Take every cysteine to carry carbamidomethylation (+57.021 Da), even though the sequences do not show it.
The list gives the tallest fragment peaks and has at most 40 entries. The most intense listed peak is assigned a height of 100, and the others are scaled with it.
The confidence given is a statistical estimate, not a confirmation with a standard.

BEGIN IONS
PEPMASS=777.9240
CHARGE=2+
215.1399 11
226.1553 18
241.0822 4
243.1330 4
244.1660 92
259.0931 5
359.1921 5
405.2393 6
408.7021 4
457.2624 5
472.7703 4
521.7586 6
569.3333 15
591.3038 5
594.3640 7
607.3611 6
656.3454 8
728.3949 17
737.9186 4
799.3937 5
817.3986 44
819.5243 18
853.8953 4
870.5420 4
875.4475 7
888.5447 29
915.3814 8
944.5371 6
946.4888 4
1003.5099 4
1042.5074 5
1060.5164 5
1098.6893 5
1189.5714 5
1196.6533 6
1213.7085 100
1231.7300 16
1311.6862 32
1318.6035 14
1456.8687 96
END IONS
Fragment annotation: 226.1553 is y2-H2O; 244.1660 is y2; 359.1921 is y3; 569.3333 is y5; 594.3640 is b6; 607.3611 is b12-H3PO4²⁺; 656.3454 is b12²⁺; 728.3949 is y13²⁺; 819.5243 is b8; 888.5447 is b9-H3PO4; 1098.6893 is b11-H3PO4; 1196.6533 is b11; 1213.7085 is b12-H3PO4; 1311.6862 is b12
Proposed peptide: VGLPARPKS(+79.97)PLDPK 90%
Modifications: phosphorylation on S9
Calculated mass: 1553.8331 Da
Share of listed intensity explained: 56%
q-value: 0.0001
From protein: ZZ-type zinc finger-containing protein 3 (ZZZ3, Q8IYH5)
Residues: 598-611
Organism: Homo sapiens

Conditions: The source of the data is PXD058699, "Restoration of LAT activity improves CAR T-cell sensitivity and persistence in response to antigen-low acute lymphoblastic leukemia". Biological source: Homo sapiens. The peptides come from proteins digested with trypsin. The instrument used was Q Exactive HF-X. Processing: isotope clusters collapsed and converted to charge 1; other peaks left as measured.